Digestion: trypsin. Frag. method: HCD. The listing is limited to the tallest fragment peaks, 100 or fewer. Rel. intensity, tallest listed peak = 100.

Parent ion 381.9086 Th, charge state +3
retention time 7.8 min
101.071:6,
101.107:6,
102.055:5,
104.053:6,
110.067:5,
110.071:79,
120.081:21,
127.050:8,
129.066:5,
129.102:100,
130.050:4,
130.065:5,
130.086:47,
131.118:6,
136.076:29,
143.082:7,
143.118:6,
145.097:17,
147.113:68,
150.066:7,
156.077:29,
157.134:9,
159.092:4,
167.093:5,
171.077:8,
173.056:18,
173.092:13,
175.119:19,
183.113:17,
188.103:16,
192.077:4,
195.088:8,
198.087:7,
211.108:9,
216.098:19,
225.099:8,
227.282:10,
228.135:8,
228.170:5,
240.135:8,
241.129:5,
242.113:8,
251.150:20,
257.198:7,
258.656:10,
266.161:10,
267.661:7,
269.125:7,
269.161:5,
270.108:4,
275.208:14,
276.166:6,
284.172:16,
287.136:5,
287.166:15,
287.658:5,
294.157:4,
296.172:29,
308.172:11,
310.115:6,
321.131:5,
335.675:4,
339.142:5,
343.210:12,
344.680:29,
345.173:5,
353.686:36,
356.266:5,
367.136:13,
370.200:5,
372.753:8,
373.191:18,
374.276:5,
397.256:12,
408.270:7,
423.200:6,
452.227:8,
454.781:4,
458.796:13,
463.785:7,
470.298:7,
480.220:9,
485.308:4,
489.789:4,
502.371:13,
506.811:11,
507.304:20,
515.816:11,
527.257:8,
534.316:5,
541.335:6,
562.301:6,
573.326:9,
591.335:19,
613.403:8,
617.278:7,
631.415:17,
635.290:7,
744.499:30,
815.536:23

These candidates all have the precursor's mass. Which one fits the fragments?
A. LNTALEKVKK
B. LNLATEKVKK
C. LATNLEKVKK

(A)
Matched fragment ions of the b and y series: 12 for A, 8 for B and 8 for C.

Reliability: 0.99
Assignments: 129.10 is y1-18 | 147.11 is y1 | 130.09 is y1-17 | 744.50 is y6 | 815.54 is y7 | 507.30 is y9-17(2+) | 631.42 is y5 | 275.21 is y2 | 458.80 is y8(2+) | 502.37 is y4 | 506.81 is y9-18(2+) | 515.82 is y9(2+) | 211.11 is b2-17 | 228.14 is b2 | 372.75 is y6(2+) | 613.40 is y5-18 | 470.30 is internal-LEKV | 408.27 is y7(2+) | 269.13 is internal-NTA-18 | 257.20 is y2-18 | 101.11 is imm(K) | 102.06 is imm(E) | 374.28 is y3 | 356.27 is y3-18 | 287.14 is internal-NTA | 485.31 is internal-EKVK